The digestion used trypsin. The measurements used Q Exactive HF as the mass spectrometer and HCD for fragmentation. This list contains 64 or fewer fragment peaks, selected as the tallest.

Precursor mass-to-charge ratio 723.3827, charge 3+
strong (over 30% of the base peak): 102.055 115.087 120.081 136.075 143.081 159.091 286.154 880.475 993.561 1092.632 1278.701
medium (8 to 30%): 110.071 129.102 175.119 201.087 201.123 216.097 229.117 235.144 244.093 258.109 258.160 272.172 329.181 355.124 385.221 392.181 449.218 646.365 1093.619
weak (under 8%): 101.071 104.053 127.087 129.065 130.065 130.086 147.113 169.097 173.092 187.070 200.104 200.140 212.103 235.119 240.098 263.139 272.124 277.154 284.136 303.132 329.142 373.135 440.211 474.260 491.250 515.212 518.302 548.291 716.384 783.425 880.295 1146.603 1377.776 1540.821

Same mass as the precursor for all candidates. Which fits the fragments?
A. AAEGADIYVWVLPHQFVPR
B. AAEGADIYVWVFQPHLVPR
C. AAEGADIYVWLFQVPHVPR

Option: A; peptide: AAEGADIYVWVLPHQFVPR. Tally of matched b and y ions: 15 for A, 11 for B and 10 for C.

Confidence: secure, 99%
Annotated peaks: 880.475: y7+, 143.081: b2+, 115.087: a2+, 120.081: Imm-F, 159.091: Imm-W, 136.075: Imm-Y, 286.154: internal VW, 1278.701: y10+, 993.561: y8+, 102.055: Imm-E, 1092.632: y9+, 175.119: y1+, 392.181: internal DIY, 272.172: y2+, 258.160: internal VW-CO, 201.087: internal AE, 258.109: internal AEG, 201.123: internal DI-CO, 244.093: internal GAD, 449.218: internal YVW, 110.071: Imm-H, 385.221: internal VWV, 229.117: internal DI, 646.365: y5+, 235.144: internal YV-CO, 373.135: internal EGAD, 187.070: internal EG, 235.119: internal PH, 101.071: Imm-Q, 272.124: b3+, 1377.776: y11+, 491.250: internal DIYV, 277.154: internal IY, 129.065: internal GA, 173.092: internal AE-CO, 329.142: b4+, 240.098: internal AEG-H2O, 263.139: internal YV, 515.212: b6+, 1540.821: y12+, 783.425: y6+, 518.302: y4+